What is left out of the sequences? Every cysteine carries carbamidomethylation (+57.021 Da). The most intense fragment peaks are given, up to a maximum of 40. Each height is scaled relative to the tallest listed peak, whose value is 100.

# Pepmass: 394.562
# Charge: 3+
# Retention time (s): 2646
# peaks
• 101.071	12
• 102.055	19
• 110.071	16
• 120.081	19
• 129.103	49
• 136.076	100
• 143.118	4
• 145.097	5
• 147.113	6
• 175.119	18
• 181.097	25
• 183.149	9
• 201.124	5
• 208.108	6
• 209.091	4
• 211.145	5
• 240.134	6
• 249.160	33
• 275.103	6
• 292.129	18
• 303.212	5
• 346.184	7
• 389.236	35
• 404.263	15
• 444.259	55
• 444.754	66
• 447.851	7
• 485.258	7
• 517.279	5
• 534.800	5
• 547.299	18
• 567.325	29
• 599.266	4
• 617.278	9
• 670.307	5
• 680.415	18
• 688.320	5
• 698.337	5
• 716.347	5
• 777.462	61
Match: LYQPLYTKR
Match probability: 99%
Elemental formula: C56H88N14O14
Calculated monoisotopic mass: 1180.6604 Da
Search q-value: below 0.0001
Measured neutral mass: 1180.664 Da
Stretches of unproven order: Y2-Q3
Identified fragments:
imm. Y 136.076
y7-NH3²⁺ 444.754
y6 777.462
y7-H2O²⁺ 444.259
y6²⁺ 389.236
a2 249.160
y4 567.325
y5 680.415
y1 175.119
int. YQ 292.129
y3 404.263
imm. Q 101.071
int. PL-CO 183.149
int. PL 211.145
y8²⁺ 534.800
y2 303.212

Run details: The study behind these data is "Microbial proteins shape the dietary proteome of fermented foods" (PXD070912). Recorded for this sample: material: tempeh; extract: SDS lysate, S-Trap tryptic peptides. The digest was prepared with trypsin. Acquisition details: instrument Orbitrap Exploris 480, fragmentation HCD.